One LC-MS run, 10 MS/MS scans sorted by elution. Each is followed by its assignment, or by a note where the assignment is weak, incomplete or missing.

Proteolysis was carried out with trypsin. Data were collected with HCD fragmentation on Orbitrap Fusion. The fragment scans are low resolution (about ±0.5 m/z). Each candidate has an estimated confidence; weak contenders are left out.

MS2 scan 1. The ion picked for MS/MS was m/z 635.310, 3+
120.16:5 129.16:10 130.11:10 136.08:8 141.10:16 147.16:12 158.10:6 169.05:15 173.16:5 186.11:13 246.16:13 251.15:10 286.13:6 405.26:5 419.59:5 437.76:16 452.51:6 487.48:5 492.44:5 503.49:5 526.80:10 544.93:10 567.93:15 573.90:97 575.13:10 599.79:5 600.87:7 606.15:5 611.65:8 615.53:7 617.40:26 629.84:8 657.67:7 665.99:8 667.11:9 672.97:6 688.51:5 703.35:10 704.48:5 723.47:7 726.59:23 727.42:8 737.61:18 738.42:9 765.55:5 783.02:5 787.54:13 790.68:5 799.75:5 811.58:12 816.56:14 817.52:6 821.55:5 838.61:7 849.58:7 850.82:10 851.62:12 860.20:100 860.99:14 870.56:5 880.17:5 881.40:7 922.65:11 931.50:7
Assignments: y1 at 147.16, y2 at 246.16, y6 at 703.35, y7 at 816.56, y8 at 931.50, y12 2+ at 726.59, y13 2+ at 783.02, y14 2+ at 811.58, y15 2+ at 860.20, y15 3+ at 573.90, y16 3+ at 611.65, b2 at 186.11, b8 2+ at 437.76, b9 2+ at 487.48, b10 2+ at 544.93, b12 2+ at 665.99, b14 2+ at 765.55, y1-H2O at 129.16, y1-NH3 at 130.11, b2-NH3 at 169.05, a2 at 158.10, F immonium at 120.16, y6 isotope at 704.48, y7 isotope at 817.52
Possible identities: {"ANPGIHFDVDLEAQEVK with a sodium ion in place of a proton (+21.982 Da) (unlocalised)": "probable"}
Neutral mass: 1902.908 Da

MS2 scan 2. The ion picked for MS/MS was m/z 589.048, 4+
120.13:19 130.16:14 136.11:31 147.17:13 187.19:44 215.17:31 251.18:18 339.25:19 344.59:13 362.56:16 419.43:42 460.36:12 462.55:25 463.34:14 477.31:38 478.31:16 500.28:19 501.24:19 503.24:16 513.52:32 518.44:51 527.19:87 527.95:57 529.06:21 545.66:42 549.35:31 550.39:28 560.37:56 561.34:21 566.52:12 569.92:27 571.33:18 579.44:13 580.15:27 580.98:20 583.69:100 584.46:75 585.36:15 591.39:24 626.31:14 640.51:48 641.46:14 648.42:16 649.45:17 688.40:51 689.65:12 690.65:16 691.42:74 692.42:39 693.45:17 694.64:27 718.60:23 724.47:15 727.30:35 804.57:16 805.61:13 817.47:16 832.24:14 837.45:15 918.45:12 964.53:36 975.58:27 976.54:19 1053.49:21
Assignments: y4 at 477.31, y6 at 691.42, y7 at 804.57, y8 at 918.45, y9 at 975.58, b7 at 837.45, b7 2+ at 419.43, b9 at 1053.49, b9 2+ at 527.19, b10 2+ at 583.69, b11 2+ at 640.51, b13 2+ at 718.60, b15 2+ at 832.24, y4 isotope at 478.31, y6 isotope at 692.42, y9 isotope at 976.54
Possible identities: {"RHN[Deamidated]NQGESELIVGNLTLNMGR": "uncertain", "RHNN[Deamidated]QGESELIVGNLTLNMGR": "uncertain", "RHNNQ[Deamidated]GESELIVGNLTLNMGR": "outside chance"}
Neutral mass: 2352.163 Da

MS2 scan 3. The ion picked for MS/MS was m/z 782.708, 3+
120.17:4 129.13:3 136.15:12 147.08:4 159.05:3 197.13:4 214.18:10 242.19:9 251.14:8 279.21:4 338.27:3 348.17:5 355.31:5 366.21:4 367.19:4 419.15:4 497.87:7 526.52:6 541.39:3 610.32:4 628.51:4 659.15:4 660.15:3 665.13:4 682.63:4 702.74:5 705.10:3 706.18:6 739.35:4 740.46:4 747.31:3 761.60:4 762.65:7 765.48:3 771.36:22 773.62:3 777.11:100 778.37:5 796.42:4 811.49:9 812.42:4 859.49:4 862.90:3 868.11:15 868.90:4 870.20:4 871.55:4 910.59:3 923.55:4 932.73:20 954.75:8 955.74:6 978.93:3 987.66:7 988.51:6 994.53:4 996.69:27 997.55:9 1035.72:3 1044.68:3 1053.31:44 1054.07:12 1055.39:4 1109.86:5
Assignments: y5 at 610.32, y6 at 739.35, y7 at 796.42, y12 2+ at 628.51, y14 2+ at 747.31, y15 2+ at 811.49, y16 2+ at 868.11, y17 2+ at 932.73, y18 2+ at 996.69, y19 2+ at 1053.31, b2 at 242.19, b3 at 355.31, y7-H2O at 778.37, b3-NH3 at 338.27, a2 at 214.18, prec-H2O 3+ at 777.11, F immonium at 120.17
Possible identities: {"QLLQELQESFGGPTGEHNSPR, carrying a sodium ion in place of a proton (+21.982 Da) at an undetermined site": "probable"}
Neutral mass: 2345.102 Da

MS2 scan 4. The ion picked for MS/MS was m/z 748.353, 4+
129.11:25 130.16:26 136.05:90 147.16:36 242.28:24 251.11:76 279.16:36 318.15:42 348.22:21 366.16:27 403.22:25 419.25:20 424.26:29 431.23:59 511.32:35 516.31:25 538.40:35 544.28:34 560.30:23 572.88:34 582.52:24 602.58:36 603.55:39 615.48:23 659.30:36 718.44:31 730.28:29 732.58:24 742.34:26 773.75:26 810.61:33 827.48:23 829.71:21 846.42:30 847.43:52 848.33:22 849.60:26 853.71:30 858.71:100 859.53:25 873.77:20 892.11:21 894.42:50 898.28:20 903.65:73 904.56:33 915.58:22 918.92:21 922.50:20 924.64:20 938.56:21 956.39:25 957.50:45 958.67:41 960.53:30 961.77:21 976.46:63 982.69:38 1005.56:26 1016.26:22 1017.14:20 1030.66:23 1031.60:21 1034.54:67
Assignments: none made
Possible identities: unidentified
Neutral mass: 2989.383 Da

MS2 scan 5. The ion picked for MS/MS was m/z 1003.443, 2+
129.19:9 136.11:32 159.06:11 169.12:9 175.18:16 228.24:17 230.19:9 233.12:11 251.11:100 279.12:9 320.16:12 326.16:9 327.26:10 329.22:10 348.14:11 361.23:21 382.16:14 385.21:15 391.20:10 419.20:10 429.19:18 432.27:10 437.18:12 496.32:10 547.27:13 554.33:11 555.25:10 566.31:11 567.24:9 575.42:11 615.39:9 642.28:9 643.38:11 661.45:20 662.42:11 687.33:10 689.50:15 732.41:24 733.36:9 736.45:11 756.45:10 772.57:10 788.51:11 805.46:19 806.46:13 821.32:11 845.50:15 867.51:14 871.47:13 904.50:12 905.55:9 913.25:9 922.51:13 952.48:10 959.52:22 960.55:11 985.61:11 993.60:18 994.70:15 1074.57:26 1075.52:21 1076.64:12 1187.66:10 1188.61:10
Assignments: y1 at 175.18, y2 at 361.23, y4 at 547.27, y5 at 661.45, y6 at 732.41, y7 at 845.50, y8 at 959.52, y9 at 1074.57, y10 at 1187.66, b3 at 382.16, b5 at 554.33, y5-H2O at 643.38, W immonium at 159.06, y5 isotope at 662.42, y6 isotope at 733.36, y8 isotope at 960.55, y9 isotope at 1075.52
Possible identities: {"YAM[Oxidation]GN[Deamidated]YTLDNLANGEWR via the M+1 peak": "favoured", "YAM[Oxidation]GNYTLDN[Deamidated]LANGEWR via the M+1 peak": "outside chance"}
Neutral mass: 2004.871 Da (M+1 peak)

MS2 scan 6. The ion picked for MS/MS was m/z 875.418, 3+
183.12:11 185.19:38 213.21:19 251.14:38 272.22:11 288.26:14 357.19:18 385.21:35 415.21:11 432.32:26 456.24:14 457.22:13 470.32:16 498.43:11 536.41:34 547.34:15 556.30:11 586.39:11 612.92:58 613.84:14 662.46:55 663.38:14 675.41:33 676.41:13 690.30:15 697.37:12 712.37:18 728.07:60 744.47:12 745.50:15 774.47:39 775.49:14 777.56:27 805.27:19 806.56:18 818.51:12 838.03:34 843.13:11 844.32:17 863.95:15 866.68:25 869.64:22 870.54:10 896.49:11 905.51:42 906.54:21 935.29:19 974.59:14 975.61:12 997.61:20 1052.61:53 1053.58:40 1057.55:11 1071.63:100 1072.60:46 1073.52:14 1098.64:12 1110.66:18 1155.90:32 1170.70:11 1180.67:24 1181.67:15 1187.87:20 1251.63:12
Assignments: y2 at 288.26, y6 at 744.47, y8 at 974.59, y9 at 1071.63, y9 2+ at 536.41, y10 at 1170.70, y14 2+ at 805.27, y16 2+ at 935.29, y20 2+ at 1187.87, y21 3+ at 838.03, b2 at 251.14, b3 2+ at 183.12, b10 2+ at 612.92, b11 2+ at 662.46, b12 2+ at 728.07, b13 2+ at 777.56, y4-H2O at 498.43, y9 isotope at 1072.60
Possible identities: {"LHNM[Oxidation]EDLFGEVMVPTEEVVEIR and a sodium ion in place of a proton (+21.982 Da), position not fixed by the fragments": "probable"}
Neutral mass: 2623.232 Da

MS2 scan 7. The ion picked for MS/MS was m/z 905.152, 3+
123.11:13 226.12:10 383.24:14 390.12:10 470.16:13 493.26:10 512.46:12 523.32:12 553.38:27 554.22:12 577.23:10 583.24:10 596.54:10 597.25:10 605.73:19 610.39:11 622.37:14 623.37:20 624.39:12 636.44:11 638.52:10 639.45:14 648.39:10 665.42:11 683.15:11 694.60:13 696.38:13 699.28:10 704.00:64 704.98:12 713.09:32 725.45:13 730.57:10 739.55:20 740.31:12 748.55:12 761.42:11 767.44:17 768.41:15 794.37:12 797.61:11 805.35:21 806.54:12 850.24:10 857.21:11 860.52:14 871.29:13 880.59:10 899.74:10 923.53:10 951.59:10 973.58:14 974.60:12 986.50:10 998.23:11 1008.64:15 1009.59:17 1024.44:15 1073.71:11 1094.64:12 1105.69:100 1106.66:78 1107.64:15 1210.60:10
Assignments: y3 at 383.24, y4 at 470.16, y5 at 583.24, y6 at 696.38, y7 at 767.44, y8 at 880.59, y9 at 951.59, y10 at 1008.64, y11 at 1105.69, y11 2+ at 553.38, b4 at 493.26, b5 at 622.37, b7 at 794.37, b8 at 923.53, b9 at 1024.44, b11 at 1210.60, b13 2+ at 713.09, b14 2+ at 748.55, b20 2+ at 1009.59, b13-H2O 2+ at 704.00, b14-H2O 2+ at 739.55, a6 at 665.42, y11 isotope at 1106.66
Possible identities: {"LEHIEATETEGITALPGAIALLSHLN": "secure"}
Neutral mass: 2712.434 Da; Cleavage: one end was not made by the enzyme; Residues whose order the peaks leave open: L1-I4, A6-T7, E10-G11, I12-T13, H24-N26

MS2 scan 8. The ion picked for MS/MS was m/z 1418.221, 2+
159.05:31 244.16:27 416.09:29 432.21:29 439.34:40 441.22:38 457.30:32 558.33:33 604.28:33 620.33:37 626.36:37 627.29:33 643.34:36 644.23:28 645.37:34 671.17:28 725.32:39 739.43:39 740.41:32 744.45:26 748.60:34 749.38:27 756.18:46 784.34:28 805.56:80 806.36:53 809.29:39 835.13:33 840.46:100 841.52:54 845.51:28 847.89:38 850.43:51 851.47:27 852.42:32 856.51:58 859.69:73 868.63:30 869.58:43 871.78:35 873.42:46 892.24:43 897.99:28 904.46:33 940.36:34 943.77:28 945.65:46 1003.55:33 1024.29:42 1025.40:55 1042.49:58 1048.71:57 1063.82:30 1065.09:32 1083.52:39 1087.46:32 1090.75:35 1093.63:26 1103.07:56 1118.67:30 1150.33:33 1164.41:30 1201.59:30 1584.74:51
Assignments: none made
Possible identities: none found
Neutral mass: 2834.427 Da

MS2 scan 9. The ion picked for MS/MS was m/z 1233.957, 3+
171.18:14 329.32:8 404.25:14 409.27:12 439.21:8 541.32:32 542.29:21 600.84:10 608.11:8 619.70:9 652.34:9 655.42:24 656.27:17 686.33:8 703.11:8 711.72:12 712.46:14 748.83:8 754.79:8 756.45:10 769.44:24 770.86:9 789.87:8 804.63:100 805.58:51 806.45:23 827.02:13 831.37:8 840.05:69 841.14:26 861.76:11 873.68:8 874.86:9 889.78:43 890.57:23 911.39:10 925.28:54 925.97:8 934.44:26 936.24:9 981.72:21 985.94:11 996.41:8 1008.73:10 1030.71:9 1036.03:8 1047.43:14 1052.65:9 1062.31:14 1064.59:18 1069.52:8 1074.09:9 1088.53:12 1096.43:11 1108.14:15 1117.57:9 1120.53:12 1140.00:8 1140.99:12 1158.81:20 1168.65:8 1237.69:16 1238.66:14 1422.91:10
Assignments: y3 at 404.25, y4 at 541.32, y6 at 769.44, y10 at 1237.69, y19 2+ at 1047.43, b4 at 409.27, b9 at 934.44, b15 2+ at 804.63, b16 2+ at 840.05, b17 2+ at 889.78, b18 2+ at 925.28, b19 2+ at 981.72, a2 at 171.18, b22 2+ or y21 2+ at 1140.00, y10 isotope at 1238.66
Possible identities: {"TPPLGPQDQPDYLNAAVALETSLAPEELLN[Deamidated]HTQR": "probable"}
Neutral mass: 3698.849 Da; Residues whose order the peaks leave open: T1-L4, G5-Q9, P10-A15, E20-A24, P25-L28, L29-N30, T32-R34

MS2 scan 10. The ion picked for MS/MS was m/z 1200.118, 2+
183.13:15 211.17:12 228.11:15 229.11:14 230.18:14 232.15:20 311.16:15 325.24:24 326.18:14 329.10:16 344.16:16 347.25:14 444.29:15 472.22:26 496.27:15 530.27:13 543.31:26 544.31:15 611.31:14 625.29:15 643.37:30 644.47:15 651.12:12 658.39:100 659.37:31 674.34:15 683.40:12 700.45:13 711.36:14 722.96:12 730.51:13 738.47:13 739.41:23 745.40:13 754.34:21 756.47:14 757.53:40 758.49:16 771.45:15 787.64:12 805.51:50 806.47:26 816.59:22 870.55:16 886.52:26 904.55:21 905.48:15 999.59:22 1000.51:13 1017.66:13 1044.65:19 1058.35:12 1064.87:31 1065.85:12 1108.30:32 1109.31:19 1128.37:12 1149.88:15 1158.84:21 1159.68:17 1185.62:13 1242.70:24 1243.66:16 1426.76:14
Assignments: y2 at 232.15, y3 at 347.25, y6 at 658.39, y7 at 757.53, y8 at 886.52, y9 at 999.59, y11 at 1185.62, y12 at 1242.70, y14 at 1426.76, b3 at 326.18, b6 at 700.45, b7 at 771.45, b10 at 1044.65, y5-H2O at 543.31, y7-H2O at 739.41, b2-H2O at 211.17, b6-NH3 at 683.40, b7-NH3 at 754.34, y6 isotope at 659.37, y7 isotope at 758.49, y9 isotope at 1000.51, y12 isotope at 1243.66
Possible identities: {"EVPINFAMAALGGEIEVPTLDGR": "secure"}
Neutral mass: 2398.221 Da; Cleavage: one end was not made by the enzyme; Residues whose order the peaks leave open: E1-P3, I4-F6, M8-A9, G13-E14, P18-L20, G22-R23